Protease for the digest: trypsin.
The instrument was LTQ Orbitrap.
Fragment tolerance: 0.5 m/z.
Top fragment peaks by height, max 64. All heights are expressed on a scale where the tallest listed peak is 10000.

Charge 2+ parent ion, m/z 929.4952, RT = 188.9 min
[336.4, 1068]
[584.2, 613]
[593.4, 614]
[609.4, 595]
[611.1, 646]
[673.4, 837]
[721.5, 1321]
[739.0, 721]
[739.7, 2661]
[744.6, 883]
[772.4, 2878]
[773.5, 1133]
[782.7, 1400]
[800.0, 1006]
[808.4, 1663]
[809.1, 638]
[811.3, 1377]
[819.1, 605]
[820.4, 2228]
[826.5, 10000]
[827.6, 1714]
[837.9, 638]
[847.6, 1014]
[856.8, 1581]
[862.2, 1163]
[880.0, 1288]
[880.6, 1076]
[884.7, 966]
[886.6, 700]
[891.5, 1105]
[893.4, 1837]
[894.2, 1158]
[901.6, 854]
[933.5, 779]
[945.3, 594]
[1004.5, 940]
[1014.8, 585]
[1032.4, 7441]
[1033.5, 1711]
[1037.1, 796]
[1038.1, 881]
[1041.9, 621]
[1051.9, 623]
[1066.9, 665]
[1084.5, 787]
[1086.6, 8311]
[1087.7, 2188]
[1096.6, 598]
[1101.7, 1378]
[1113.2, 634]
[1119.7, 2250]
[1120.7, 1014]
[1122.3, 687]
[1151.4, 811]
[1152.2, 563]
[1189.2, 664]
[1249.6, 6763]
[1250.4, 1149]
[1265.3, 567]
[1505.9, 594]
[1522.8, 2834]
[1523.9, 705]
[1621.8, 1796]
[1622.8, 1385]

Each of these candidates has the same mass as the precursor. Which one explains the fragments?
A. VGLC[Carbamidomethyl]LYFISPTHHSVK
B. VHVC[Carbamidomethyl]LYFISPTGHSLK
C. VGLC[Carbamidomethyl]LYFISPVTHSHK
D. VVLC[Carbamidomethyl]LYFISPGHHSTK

(B)

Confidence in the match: 0.99
Assignments: 826.5 (y8); 1086.6 (y10); 1032.4 (b8); 1249.6 (y11); 772.4 (b6); 1522.8 (y13); 739.7 (y7); 1119.7 (b9); 1087.7 (y10 iso1); 1621.8 (y14); 827.6 (y8 iso1); 1033.5 (b8 iso1); 808.4 (y8-H2O); 1622.8 (y14 iso1); 1101.7 (b9-H2O); 811.3 (y14²⁺); 721.5 (y7-H2O); 880.0 (y15²⁺); 773.5 (b6 iso1); 891.5 (a7); 336.4 (b3); 1120.7 (b9 iso1); 800.0 (b14²⁺); 744.6 (a6); 901.6 (b7-H2O); 1523.9 (y13 iso1); 609.4 (b5); 1505.9 (y13-NH3); 1014.8 (b8-H2O)